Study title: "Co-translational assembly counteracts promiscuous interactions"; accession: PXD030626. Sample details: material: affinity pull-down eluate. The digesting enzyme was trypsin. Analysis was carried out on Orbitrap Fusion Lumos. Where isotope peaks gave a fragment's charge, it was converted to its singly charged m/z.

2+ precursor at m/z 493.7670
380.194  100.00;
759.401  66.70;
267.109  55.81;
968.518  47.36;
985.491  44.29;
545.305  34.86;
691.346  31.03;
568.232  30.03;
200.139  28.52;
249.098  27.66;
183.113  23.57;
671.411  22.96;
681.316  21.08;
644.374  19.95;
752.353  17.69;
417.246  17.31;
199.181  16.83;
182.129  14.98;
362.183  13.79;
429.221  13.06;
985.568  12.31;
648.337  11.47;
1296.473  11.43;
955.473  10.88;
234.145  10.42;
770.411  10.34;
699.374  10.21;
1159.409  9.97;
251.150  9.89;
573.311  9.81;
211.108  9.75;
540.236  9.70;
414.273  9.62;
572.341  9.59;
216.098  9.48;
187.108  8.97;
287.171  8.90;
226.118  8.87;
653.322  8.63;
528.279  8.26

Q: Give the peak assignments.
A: 759.401 -> y6; 545.305 -> y4; 200.139 -> a2; 644.374 -> y5; 417.246 -> y3; 211.108 -> b2-NH3; 528.279 -> y4-NH3

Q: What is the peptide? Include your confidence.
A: QVDVQLER
ID confidence: secure, 99%

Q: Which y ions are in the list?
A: y3, y4, y5 and y6.

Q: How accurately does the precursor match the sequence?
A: +0.2 ppm, based on a calculated m/z of 493.7669.

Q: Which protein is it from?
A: Cohesin subunit SCC3 (IRR1, P40541), residues 989 to 996.